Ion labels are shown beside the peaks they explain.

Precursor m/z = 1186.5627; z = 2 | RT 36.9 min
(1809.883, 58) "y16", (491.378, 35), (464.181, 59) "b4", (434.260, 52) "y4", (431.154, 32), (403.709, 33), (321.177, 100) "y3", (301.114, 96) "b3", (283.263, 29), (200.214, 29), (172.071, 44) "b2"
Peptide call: NGEYVGATQTWM(+15.99)DLENLISSK (90%)
Modifications: oxidation on M12; Elemental formula: C102H158N26O37S; Calculated mass: 2371.1002 Da; Mass error: +4.5 ppm; Share of listed intensity explained: 72%; Cleavages seen: 6 of 20; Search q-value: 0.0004; Order not fixed by the main ion series: N1-G2, G6-L17, S19-K21

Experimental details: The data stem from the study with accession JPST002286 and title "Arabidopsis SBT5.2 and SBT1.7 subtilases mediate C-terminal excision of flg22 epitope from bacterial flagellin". Recorded for this sample: organism: Arabidopsis thaliana; strain: Columbia; material: native 2D gel piece of submerged culture medium; genotype: wild type; medium: B5 liquid medium with 1% sucrose; extract: in-gel Lys-C/trypsin digest. The sample was digested using trypsin. Mass spectrometer: Q Exactive. Fragmentation method: HCD.